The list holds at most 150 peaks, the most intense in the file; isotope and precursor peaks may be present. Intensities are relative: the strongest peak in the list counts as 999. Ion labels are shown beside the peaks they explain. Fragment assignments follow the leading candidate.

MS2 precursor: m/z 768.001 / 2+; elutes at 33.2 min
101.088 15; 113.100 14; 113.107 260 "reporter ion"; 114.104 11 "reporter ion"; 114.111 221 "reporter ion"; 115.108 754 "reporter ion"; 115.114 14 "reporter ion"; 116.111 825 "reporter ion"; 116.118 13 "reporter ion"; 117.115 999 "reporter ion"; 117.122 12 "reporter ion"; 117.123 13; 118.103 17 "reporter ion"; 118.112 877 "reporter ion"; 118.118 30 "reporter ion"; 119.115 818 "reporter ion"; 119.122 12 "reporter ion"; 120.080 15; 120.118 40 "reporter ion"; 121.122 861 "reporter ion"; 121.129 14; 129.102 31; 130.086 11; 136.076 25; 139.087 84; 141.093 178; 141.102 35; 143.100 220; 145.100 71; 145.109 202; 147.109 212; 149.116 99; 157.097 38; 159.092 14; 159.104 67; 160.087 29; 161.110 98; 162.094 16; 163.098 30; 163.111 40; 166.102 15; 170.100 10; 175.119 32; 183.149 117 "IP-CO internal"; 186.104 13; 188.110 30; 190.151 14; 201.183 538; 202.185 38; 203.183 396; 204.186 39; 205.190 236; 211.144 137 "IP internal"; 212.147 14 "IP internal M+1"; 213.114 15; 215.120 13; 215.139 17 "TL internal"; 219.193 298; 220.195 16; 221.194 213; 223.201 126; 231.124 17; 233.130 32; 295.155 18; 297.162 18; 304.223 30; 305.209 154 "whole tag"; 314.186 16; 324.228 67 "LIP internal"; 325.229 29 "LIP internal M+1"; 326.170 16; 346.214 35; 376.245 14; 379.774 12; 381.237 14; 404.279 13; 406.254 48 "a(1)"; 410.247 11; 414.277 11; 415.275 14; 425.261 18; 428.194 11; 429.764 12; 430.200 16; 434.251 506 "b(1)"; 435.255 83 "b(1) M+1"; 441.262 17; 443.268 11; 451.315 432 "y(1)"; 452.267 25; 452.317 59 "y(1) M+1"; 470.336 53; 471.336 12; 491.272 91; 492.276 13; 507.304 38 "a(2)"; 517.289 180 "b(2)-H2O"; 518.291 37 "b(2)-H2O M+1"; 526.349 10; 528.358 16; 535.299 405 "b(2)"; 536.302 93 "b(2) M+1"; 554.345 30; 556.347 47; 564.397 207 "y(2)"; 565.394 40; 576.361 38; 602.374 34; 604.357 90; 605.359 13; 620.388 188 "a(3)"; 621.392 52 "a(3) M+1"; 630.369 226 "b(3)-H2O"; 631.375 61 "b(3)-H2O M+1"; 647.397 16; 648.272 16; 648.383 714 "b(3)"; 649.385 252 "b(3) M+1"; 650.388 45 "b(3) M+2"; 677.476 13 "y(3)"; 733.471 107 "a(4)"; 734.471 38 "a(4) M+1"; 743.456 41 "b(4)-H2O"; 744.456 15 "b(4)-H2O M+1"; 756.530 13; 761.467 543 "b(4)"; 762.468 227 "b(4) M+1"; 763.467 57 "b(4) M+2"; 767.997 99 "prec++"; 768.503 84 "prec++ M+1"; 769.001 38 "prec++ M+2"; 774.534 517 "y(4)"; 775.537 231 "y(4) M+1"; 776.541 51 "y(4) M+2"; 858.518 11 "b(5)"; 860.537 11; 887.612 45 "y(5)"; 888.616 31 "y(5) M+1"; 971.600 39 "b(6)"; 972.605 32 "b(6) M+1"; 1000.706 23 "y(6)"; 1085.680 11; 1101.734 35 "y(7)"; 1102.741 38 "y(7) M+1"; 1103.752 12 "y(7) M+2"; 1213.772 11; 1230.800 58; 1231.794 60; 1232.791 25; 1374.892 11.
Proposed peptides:
#1 (+304.21)-ETLIPILK(+304.21) (confidence 99%)
PTMs: an iTRAQ 8-plex tag on the N-terminus and an iTRAQ 8-plex tag on K8
Bonds covered: 7 of 7
From protein: Hydrogenase subunit of the bidirectional hydrogenase (hoxY, B0JIQ8)
Position in protein: 160-167
Measured neutral mass: 1533.987 Da

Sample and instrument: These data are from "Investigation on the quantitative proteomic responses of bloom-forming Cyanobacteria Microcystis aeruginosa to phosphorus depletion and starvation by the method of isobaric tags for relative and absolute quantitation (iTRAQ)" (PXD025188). Sampled organism(s): Microcystis aeruginosa. Recorded for this sample: strain: FACHB-905; material: cells; medium: BG-11 with varied phosphorus; time: 7 days; mixed conditions: phosphorus 5.4 mg/L (2 replicates), 0.054 mg/L (3 replicates), 0 mg/L (3 replicates); fraction: SCX fraction 5. The digesting enzyme was trypsin. Instrument and fragmentation method: Q Exactive HF, HCD.